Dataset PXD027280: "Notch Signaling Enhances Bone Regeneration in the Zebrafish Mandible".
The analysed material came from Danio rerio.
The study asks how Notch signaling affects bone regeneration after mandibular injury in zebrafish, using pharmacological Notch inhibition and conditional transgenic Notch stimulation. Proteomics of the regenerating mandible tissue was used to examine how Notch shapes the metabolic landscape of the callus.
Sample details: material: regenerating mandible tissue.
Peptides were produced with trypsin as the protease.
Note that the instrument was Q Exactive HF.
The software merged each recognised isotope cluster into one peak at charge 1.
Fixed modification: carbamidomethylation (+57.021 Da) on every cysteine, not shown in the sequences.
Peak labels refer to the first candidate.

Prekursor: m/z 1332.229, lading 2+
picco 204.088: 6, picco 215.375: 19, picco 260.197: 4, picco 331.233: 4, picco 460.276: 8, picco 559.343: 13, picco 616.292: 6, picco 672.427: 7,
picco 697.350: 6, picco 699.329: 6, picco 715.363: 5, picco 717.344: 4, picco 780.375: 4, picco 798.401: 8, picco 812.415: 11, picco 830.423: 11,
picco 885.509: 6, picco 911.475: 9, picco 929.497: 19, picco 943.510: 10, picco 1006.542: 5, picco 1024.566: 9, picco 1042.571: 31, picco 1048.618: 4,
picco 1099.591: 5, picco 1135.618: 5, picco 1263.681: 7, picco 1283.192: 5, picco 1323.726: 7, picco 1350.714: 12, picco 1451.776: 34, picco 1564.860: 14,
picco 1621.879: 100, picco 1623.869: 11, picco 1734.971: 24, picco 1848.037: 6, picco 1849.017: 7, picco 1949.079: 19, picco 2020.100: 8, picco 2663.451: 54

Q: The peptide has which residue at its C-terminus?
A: Lysine, K.

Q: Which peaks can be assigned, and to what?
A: 260.197: y2; 331.233: y3; 460.276: y4; 559.343: y5; 672.427: y6; 1048.618: y9; 1135.618: y10; 1263.681: y12; 1350.714: y13; 1451.776: y14; 1564.860: y15; 1621.879: y16; 1734.971: y17; 1848.037: y18; 1949.079: y19; 2020.100: y20; 715.363: b8; 929.497: b10; 1042.571: b11; 1099.591: b12; 697.350: b8-H2O; 798.401: b9-H2O; 911.475: b10-H2O; 1024.566: b11-H2O; 1323.726: p-NH3(2+); 2663.451: p

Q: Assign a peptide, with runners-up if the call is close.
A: VPGTSTTATLIGLTSGASYNVIVEALK
Reliability: very high

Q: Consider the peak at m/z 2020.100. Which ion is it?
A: The peak at m/z 2020.100 comes from y20, that is, the last 20 residues (ATLIGLTSGASYNVIVEALK), charge 1+.

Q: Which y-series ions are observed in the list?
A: y2, y3, y4, y5, y6, y9, y10, y12, y13, y14, y15, y16, y17, y18, y19 and y20.

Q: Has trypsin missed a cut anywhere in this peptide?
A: Missed cleavages: none.